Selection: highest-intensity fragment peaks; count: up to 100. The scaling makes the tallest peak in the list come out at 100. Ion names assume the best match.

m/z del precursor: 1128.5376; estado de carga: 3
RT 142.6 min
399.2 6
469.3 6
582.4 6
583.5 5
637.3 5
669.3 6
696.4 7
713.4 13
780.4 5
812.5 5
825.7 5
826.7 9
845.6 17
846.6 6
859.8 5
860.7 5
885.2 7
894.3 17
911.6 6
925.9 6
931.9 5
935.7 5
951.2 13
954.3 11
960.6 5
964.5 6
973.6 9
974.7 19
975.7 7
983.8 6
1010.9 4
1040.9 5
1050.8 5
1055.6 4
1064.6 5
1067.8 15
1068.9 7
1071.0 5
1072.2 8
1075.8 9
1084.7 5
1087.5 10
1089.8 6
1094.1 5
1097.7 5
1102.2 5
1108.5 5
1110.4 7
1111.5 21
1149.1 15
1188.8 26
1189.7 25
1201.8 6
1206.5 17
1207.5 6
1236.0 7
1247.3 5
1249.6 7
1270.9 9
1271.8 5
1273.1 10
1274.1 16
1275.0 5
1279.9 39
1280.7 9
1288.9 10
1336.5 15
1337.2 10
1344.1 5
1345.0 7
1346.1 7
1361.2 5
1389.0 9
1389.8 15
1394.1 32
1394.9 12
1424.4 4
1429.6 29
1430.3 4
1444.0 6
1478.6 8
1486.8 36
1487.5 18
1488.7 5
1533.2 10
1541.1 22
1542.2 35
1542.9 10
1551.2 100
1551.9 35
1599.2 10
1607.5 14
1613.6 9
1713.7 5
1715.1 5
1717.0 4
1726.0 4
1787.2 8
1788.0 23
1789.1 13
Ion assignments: {"713.4": "b6", "826.7": "b7", "845.6": "y7", "911.6": "b15++", "954.3": "y16++", "973.6": "b8", "1055.6": "y9-H2O", "1201.8": "y10", "1206.5": "y20++", "1279.9": "y21++", "1336.5": "y22++", "1394.1": "y23++", "1429.6": "y24++ or y12-H2O", "1541.1": "b26++", "1542.2": "y26-H2O++ or y26-NH3++", "1551.2": "y26++", "1607.5": "y27++"}
Call: (+57.02)-IIENADIFDFELSQEDMDKIDALNKDER - moderate
Observed mass: 3382.591 Da

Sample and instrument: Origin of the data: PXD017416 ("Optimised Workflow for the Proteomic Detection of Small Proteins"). Sample: Bacillus subtilis subsp. subtilis str. 168. The sample: strain: 168 trp+; material: cells; extract: trypsin digest; method: LTQ Orbitrap Elite, CID. Proteins were proteolysed with trypsin. Peptide fragmentation: CID. Expect fragment mass errors of up to 0.5 m/z.